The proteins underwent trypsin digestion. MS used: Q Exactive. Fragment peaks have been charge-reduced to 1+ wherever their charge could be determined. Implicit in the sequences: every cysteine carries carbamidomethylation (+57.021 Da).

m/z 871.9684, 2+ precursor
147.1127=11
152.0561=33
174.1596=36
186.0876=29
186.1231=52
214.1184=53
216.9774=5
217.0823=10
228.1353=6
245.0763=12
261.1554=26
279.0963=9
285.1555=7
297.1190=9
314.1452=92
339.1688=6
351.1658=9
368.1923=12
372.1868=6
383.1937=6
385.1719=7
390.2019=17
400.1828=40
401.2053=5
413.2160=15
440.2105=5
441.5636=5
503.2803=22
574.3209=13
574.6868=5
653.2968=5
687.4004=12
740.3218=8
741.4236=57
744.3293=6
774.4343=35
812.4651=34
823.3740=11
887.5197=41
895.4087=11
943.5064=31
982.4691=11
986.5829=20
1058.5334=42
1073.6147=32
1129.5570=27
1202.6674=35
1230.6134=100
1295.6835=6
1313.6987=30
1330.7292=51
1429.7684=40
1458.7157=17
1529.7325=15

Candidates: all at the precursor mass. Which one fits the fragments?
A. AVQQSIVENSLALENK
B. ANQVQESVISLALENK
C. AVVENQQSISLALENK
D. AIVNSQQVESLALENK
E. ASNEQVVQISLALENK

Answer: B (ANQVQESVISLALENK). Counting the matched b and y ions gives 7 for A, 16 for B, 8 for C, 7 for D and 8 for E.

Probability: 99%
Ions assigned: y1 (147.1127) | b2 (186.0876) | ES internal (217.0823) | QV internal (228.1353) | y2 (261.1554) | b3-NH3 (297.1190) | b3 (314.1452) | y3-H2O (372.1868) | y3 (390.2019) | b4 (413.2160) | y4 (503.2803) | y5 (574.3209) | b6-NH3 (653.2968) | y6 (687.4004) | b7-NH3 (740.3218) | y7 (774.4343) | y8 (887.5197) | y9 (986.5829) | y10 (1073.6147) | y11 (1202.6674) | y12-NH3 (1313.6987) | y12 (1330.7292) | y13 (1429.7684)